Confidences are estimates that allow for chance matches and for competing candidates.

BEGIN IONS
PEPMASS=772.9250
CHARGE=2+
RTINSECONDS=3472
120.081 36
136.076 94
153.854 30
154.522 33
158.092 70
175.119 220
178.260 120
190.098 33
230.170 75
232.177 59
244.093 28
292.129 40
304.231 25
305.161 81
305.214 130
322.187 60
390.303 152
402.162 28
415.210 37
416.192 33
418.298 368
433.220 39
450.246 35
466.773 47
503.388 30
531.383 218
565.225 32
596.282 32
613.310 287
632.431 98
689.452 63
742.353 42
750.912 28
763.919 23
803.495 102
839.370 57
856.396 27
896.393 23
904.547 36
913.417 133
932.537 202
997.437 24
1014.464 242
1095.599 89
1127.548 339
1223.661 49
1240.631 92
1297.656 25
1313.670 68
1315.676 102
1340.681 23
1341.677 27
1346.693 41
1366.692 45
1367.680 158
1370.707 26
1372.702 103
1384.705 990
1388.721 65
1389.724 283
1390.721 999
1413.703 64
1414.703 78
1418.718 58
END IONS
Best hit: [TMTpro]-LITGNEYQFR - 0.99
Formula: C64[13C]7H110N16[15N]2O20; Calculated monoisotopic mass: 1543.8319 Da; Precursor error: +2.3 ppm; Cleavages seen: 9 of 9; From protein: Titin (Ttn, A2ASS6); Location: 29905-29914; Taxon: Mus musculus; Measured neutral mass: 1543.835 Da
Peak annotations: [(120.081, "Imm-F"), (136.076, "Imm-Y"), (158.092, "y1-NH3"), (175.119, "y1"), (244.093, "int. NE"), (292.129, "int. YQ"), (305.161, "y2-NH3"), (305.214, "cleaved tag"), (322.187, "y2"), (390.303, "a1"), (402.162, "int. TGNE"), (418.298, "b1"), (433.220, "y3-NH3"), (450.246, "y3"), (503.388, "a2"), (531.383, "b2"), (596.282, "y4-NH3"), (613.310, "y4"), (632.431, "b3"), (689.452, "b4"), (742.353, "y5"), (763.919, "precursor-H2O++"), (803.495, "b5"), (839.370, "y6-NH3"), (856.396, "y6"), (896.393, "y7-NH3"), (904.547, "a6"), (913.417, "y7"), (932.537, "b6"), (997.437, "y8-NH3"), (1014.464, "y8"), (1095.599, "b7"), (1127.548, "y9"), (1223.661, "b8")]

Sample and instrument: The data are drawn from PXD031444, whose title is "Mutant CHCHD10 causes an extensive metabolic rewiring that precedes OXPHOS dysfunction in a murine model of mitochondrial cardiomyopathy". Species sampled: Mus musculus. Conditions of this sample: material: heart. The peptides result from digestion with trypsin. Acquisition details: instrument Orbitrap Fusion Lumos, fragmentation HCD.